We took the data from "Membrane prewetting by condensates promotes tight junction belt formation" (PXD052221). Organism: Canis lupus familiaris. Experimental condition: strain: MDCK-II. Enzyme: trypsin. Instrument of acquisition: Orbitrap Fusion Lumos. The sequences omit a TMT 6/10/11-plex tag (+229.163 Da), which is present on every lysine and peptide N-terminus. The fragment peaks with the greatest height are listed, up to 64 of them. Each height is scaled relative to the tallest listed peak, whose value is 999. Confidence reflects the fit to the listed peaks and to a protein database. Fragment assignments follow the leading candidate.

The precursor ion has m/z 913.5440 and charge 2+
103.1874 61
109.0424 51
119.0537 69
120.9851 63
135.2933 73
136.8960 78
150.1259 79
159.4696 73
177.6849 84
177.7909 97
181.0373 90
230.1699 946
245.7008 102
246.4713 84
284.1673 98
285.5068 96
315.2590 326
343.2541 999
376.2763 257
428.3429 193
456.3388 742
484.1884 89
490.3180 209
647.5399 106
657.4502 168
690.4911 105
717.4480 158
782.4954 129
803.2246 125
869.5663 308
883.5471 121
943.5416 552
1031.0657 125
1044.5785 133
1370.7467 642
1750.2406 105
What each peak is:
| m/z | ion |
|---|---|
| 376.2763 | y1 +K |
| 490.3180 | y2 +N |
| 717.4480 | y4 +NI |
| 943.5416 | y6 +PE |
| 1370.7467 | y10 |
| 343.2541 | b1 +L |
| 456.3388 | b2 +L |
| 782.4954 | b5 +PQT |
| 883.5471 | b6 +T |
| 315.2590 | a1 |
| 428.3429 | a2 |
| 230.1699 | cleaved tag |
Plausible peptides:
* LLPQTTPENINK [almost certain]
Modifications: only the fixed ones; Monoisotopic mass: 1825.0715 Da; Error: +1.1 ppm; Explained intensity: 68%; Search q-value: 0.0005